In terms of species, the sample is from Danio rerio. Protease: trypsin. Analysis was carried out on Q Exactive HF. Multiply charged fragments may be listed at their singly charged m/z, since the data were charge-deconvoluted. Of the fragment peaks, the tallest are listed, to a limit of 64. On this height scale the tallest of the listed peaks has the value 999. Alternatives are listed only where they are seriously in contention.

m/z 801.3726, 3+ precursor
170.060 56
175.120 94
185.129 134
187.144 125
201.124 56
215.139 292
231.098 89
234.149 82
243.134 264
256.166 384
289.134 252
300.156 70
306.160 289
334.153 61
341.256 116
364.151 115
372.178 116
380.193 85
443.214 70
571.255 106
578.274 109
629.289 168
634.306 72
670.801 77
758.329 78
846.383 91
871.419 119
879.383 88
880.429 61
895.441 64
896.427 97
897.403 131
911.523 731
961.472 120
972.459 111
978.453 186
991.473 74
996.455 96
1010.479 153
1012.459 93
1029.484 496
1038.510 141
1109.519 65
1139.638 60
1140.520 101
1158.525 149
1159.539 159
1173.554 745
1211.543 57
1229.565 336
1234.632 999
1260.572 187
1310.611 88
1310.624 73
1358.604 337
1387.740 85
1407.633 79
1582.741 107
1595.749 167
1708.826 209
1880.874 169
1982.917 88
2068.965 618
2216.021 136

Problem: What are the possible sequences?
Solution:
* WFSTGDIGEVHPDGC(cam)LEIVDR, 0.99

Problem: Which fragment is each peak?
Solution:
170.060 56 ?
175.120 94 y1
185.129 134 ?
187.144 125 ?
201.124 56 ?
215.139 292 ?
231.098 89 ?
234.149 82 ?
243.134 264 ?
256.166 384 ?
289.134 252 ?
300.156 70 IGE internal
306.160 289 a2
334.153 61 b2
341.256 116 ?
364.151 115 ?
372.178 116 ?
380.193 85 ?
443.214 70 ?
571.255 106 ?
578.274 109 y10-18^2
629.289 168 ?
634.306 72 ?
670.801 77 ?
758.329 78 ?
846.383 91 b8-18
871.419 119 ?
879.383 88 ?
880.429 61 ?
895.441 64 ?
896.427 97 ?
897.403 131 ?
911.523 731 ?
961.472 120 y8
972.459 111 ?
978.453 186 ?
991.473 74 y18^2
996.455 96 ?
1010.479 153 ?
1012.459 93 ?
1029.484 496 ?
1038.510 141 ?
1109.519 65 ?
1139.638 60 ?
1140.520 101 ?
1158.525 149 ?
1159.539 159 ?
1173.554 745 y10
1211.543 57 b11-18
1229.565 336 b11
1234.632 999 ?
1260.572 187 ?
1310.611 88 y11
1310.624 73 ?
1358.604 337 ?
1387.740 85 ?
1407.633 79 ?
1582.741 107 ?
1595.749 167 y14
1708.826 209 y15
1880.874 169 y17
1982.917 88 ?
2068.965 618 y19
2216.021 136 y20

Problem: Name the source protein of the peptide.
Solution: long-chain-fatty-acid--CoA ligase (acsl4b, A5WV16), residues 510 to 530.

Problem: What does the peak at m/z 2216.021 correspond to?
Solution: At m/z 2216.021 the ion is y20, which denotes the last 20 residues (FSTGDIGEVHPDGCLEIVDR), charge 1+.

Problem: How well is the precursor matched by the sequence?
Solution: From the calculated m/z, 801.3742, an error of -2.0 ppm follows.

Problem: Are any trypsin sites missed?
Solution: Count: 0.